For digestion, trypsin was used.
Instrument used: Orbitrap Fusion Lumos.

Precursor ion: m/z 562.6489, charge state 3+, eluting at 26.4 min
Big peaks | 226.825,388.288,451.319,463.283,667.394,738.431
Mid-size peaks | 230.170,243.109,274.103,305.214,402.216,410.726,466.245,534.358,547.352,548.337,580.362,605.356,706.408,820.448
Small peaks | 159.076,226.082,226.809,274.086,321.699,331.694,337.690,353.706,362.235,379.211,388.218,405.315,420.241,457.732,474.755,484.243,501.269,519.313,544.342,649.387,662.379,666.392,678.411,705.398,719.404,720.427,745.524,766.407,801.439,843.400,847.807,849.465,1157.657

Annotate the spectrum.
451.319 (y1); 580.362 (y2); 667.394 (y3); 738.431 (y4); 159.076 (b2); 274.103 (b3); 706.408 (b4); 353.706 (b4++); 820.448 (b5); 410.726 (b5++); 474.755 (b6++); 649.387 (y3-H2O); 720.427 (y4-H2O); 849.465 (y5-NH3); 402.216 (b5-NH3++); 466.245 (b6-NH3++); 501.269 (b7-H2O++); 678.411 (a4); 243.109 (internal NQ); 547.352 (internal K[+304.2071]N); 548.337 (internal DK[+304.2071]); 605.356 (internal GDK[+304.2071]); 662.379 (internal DK[+304.2071]N); 719.404 (internal GDK[+304.2071]N); 305.214 (intact tag)

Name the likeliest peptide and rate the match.
TGDK[+304.2071]NQASEK[+304.2071]
Posterior probability: 99%
Next best: none

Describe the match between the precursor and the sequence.
We calculate m/z 562.6486, so the error is +0.5 ppm.

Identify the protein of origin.
Adventurous gliding motility protein U (agmU, Q6MMZ1), residues 610 to 619.

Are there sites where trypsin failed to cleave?
1 altogether: after K4.

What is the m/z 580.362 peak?
The peak at m/z 580.362 is assigned to y2, which represents the last 2 residues (EK), charge 1+.